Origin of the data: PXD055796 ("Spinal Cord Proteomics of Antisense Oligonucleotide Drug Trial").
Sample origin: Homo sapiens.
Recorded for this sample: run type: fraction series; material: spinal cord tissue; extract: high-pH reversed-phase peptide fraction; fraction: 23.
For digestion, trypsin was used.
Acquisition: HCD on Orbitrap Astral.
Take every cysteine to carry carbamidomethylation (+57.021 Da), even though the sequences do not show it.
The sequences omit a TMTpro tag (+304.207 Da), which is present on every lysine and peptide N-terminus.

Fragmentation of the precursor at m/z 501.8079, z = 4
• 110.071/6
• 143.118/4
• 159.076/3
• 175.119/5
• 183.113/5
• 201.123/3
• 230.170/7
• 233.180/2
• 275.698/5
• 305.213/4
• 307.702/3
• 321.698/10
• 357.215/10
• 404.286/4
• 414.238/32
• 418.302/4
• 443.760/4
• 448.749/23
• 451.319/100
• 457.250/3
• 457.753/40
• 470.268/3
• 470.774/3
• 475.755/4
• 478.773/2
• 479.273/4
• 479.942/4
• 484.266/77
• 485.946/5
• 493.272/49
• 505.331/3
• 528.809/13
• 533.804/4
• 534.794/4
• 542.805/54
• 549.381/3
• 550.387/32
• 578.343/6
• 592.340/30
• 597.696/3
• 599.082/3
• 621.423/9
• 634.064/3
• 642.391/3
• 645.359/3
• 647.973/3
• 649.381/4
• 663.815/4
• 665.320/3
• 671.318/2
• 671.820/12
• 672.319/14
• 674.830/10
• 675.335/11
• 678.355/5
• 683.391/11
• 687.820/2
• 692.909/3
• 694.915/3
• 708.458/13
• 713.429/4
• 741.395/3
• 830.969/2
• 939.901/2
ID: LSHANSAVVLSAVK [near certain]
Chemical formula: C77[13C]14H156N20[15N]4O25
Calculated monoisotopic mass: 2003.2025 Da
Precursor error: +0.0 ppm
Intensity explained: 75%
Cleavages seen: 13 of 13
Order taken from the database: none
Peak assignments:
• 110.071/6 [imm(H)]
• 143.118/4 [unassigned]
• 159.076/3 [internal SA]
• 175.119/5 [unassigned]
• 183.113/5 [internal LS-H2O]
• 201.123/3 [internal LS]
• 230.170/7 [unassigned]
• 233.180/2 [unassigned]
• 275.698/5 [y2(2+)]
• 305.213/4 [whole tag]
• 307.702/3 [unassigned]
• 321.698/10 [b3(2+)]
• 357.215/10 [b4(2+)]
• 404.286/4 [unassigned]
• 414.238/32 [b5(2+)]
• 418.302/4 [b1]
• 443.760/4 [unassigned]
• 448.749/23 [b6-H2O(2+)]
• 451.319/100 [y1]
• 457.250/3 [unassigned]
• 457.753/40 [b6(2+)]
• 470.268/3 [unassigned]
• 470.774/3 [unassigned]
• 475.755/4 [unassigned]
• 478.773/2 [unassigned]
• 479.273/4 [unassigned]
• 479.942/4 [unassigned]
• 484.266/77 [b7-H2O(2+)]
• 485.946/5 [unassigned]
• 493.272/49 [b7(2+)]
• 505.331/3 [b2]
• 528.809/13 [unassigned]
• 533.804/4 [b8-H2O(2+)]
• 534.794/4 [unassigned]
• 542.805/54 [b8(2+)]
• 549.381/3 [unassigned]
• 550.387/32 [y2]
• 578.343/6 [unassigned]
• 592.340/30 [b9(2+)]
• 597.696/3 [unassigned]
• 599.082/3 [unassigned]
• 621.423/9 [y3]
• 634.064/3 [unassigned]
• 642.391/3 [b3]
• 645.359/3 [unassigned]
• 647.973/3 [unassigned]
• 649.381/4 [unassigned]
• 663.815/4 [unassigned]
• 665.320/3 [unassigned]
• 671.318/2 [unassigned]
• 671.820/12 [unassigned]
• 672.319/14 [unassigned]
• 674.830/10 [unassigned]
• 675.335/11 [unassigned]
• 678.355/5 [unassigned]
• 683.391/11 [b11-H2O(2+)]
• 687.820/2 [unassigned]
• 692.909/3 [unassigned]
• 694.915/3 [unassigned]
• 708.458/13 [y4]
• 713.429/4 [b4]
• 741.395/3 [unassigned]
• 830.969/2 [unassigned]
• 939.901/2 [unassigned]